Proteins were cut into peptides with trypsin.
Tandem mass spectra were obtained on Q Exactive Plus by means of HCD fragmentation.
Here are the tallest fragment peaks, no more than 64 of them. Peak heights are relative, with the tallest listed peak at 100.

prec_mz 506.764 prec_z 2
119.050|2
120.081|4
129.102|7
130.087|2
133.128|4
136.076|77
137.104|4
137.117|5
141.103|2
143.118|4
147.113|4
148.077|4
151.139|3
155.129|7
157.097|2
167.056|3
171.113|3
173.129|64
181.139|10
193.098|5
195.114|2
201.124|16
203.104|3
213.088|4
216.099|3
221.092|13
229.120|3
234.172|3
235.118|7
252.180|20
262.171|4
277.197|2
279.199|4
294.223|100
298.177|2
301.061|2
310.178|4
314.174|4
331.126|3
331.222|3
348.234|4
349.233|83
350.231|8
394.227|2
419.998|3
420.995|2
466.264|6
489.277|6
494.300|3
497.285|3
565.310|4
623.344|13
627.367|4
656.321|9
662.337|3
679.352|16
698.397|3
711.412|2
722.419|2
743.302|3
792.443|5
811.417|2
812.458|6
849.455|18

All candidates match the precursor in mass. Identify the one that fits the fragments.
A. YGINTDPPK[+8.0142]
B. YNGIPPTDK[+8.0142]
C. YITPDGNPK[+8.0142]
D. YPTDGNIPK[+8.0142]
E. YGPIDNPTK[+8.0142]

A, namely YGINTDPPK[+8.0142]. For the b and y ions, the match counts are 8 for A, 3 for B, 3 for C, 3 for D and 4 for E.

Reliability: almost certain, 99%
Assignments: 136.076 [Imm-Y] | 137.117 [y1-18] | 155.129 [y1] | 193.098 [a2] | 221.092 [b2] | 234.172 [y2-18] | 252.180 [y2] | 331.126 [int(NTD)] | 331.222 [y3-18] | 349.233 [y3] | 565.310 [y5] | 679.352 [y6] | 792.443 [y7] | 849.455 [y8]